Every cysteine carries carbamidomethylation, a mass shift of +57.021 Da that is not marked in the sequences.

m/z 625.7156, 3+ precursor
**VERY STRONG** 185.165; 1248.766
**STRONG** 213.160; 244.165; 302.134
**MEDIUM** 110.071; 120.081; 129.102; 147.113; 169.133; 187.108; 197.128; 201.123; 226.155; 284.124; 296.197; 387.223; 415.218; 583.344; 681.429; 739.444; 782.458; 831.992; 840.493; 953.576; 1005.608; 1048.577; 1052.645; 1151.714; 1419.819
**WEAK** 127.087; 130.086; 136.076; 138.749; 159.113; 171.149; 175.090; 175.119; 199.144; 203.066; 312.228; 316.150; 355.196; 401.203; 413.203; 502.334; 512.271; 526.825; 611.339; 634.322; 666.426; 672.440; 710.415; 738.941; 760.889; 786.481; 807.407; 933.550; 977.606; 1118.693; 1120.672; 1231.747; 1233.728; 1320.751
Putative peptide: LVVSDIPVVLTRPLEPK - near certain
PTMs: none
Theoretical neutral mass: 1874.1241 Da
Precursor mass error: +0.5 ppm
Cleavages seen: 14 of 16
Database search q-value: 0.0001
Protein match: Obscurin (OBSCN, Q5VST9)
Species: Homo sapiens
Observed mass: 1874.125 Da
Residues whose order the peaks leave open: L1-V2, P13-L14
Fragment ions:
m/z 147.113: y1
m/z 244.165: y2
m/z 187.108: y3^2+
m/z 583.344: y5
m/z 739.444: y6
m/z 840.493: y7
m/z 953.576: y8
m/z 1052.645: y9
m/z 526.825: y9^2+
m/z 1151.714: y10
m/z 1248.766: y11
m/z 681.429: y12^2+
m/z 738.941: y13^2+
m/z 782.458: y14^2+
m/z 831.992: y15^2+
m/z 213.160: b2
m/z 312.228: b3
m/z 129.102: y1-18
m/z 130.086: y1-17
m/z 226.155: y2-18
m/z 355.196: y3-18
m/z 1231.747: y11-17
m/z 185.165: a2
m/z 169.133: int. PV-28
m/z 171.149: int. VV-28
m/z 197.128: int. PV
m/z 199.144: int. VV
m/z 203.066: int. SD
m/z 284.124: int. VSD-18
m/z 296.197: int. PVV
m/z 302.134: int. VSD
m/z 316.150: int. SDI
m/z 401.203: int. VVSD
m/z 413.203: int. SDIP
m/z 415.218: int. VSDI
m/z 666.426: int. PVVLTR

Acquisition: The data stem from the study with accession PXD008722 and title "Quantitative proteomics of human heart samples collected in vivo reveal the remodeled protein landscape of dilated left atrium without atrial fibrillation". Taxonomy: Homo sapiens. Sample conditions: material: right atrium biopsy; clinical group: mitral valve regurgitation; fraction: 5. Protease for the digest: trypsin. Precursors were fragmented using HCD; instrument: Q Exactive.